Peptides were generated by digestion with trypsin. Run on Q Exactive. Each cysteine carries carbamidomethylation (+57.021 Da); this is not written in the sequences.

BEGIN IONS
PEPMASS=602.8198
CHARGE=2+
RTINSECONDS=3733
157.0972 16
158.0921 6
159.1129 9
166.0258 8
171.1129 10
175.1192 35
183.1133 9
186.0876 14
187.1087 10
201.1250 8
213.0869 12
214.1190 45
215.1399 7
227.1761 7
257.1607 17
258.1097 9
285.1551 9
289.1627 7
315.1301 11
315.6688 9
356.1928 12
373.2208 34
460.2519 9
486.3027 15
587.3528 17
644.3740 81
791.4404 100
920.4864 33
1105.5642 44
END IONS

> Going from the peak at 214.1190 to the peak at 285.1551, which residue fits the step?
Delta = 71.0361; match: alanine (A) (residue mass 71.0371).

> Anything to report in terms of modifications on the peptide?
No, there is none to report.

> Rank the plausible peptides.
VGGAEFGTLPTR, probability 0.99

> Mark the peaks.
791.44 [y7]; 644.37 [y6]; 214.12 [b3]; 1105.56 [y11]; 175.12 [y1]; 373.22 [y3]; 920.49 [y8]; 587.35 [y5]; 257.16 [a4]; 157.10 [b2]; 486.30 [y4]; 186.09 [internal GGA]; 356.19 [y3-NH3]; 315.13 [internal GGAE]; 258.11 [internal GAE]; 285.16 [b4]; 215.14 [internal TL]; 158.09 [y1-NH3]

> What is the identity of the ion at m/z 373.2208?
m/z 373.2208, ion y3, the last 3 residues (PTR), charge 1+.

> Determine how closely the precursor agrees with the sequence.
That is an error of +0.2 ppm, since the calculated m/z is 602.8197.